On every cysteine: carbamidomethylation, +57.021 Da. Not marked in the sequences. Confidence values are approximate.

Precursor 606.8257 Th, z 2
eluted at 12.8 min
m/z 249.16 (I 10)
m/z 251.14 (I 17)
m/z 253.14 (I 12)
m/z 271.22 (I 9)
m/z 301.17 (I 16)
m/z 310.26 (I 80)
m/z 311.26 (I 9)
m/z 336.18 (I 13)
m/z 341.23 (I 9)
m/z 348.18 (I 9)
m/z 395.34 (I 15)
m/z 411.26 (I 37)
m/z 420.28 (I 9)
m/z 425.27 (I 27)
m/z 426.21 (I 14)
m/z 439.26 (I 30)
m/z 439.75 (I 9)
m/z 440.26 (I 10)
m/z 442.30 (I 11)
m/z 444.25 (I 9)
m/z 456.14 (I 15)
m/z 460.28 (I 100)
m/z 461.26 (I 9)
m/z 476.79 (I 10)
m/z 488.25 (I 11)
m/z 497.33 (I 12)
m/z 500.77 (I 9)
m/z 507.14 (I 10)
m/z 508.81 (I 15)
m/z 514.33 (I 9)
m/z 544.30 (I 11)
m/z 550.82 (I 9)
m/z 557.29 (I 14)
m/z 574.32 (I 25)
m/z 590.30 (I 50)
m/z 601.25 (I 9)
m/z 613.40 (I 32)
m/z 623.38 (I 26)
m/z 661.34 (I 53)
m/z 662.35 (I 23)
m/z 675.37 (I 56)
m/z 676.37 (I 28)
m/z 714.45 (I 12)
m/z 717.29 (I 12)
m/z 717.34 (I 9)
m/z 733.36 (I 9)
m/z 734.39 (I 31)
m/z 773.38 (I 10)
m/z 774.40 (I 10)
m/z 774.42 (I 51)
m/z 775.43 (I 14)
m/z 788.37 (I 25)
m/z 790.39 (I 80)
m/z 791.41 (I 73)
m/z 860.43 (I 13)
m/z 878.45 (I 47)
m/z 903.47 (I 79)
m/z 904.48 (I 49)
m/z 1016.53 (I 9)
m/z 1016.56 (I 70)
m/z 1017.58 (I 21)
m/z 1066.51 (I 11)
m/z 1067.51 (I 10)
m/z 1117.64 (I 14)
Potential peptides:
#1 PVIIDTNPESK	99%
Calculated monoisotopic mass: 1211.6398 Da
Precursor mass error: -2.4 ppm
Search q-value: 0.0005
Source protein: ATP-dependent RNA helicase MAK5 (MAK5, P38112)
Organism: Saccharomyces cerevisiae
Stretches of unproven order: P1-V2, P8-S10
Fragment matches:
mz,ion
460.28,y4
310.26,b3
790.39,y7
903.47,y8
1016.56,y9
675.37,y6
904.48,y8 13C
676.37,y6 13C
574.32,y5
1017.58,y9 13C
395.34,a4
508.81,y9^2
557.29,y5-NH3
1066.51,b10
442.30,y4-H2O
773.38,y7-NH3
461.26,y4 13C

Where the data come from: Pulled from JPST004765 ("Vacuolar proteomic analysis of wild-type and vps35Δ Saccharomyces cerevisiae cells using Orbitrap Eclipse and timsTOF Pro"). organism=Saccharomyces cerevisiae. Experimental condition: strain: BY4741; material: isolated vacuoles; genotype: vps35 deletion; time: stationary phase. The digesting enzyme was trypsin. MS2 resolution: low (0.5 m/z tolerance).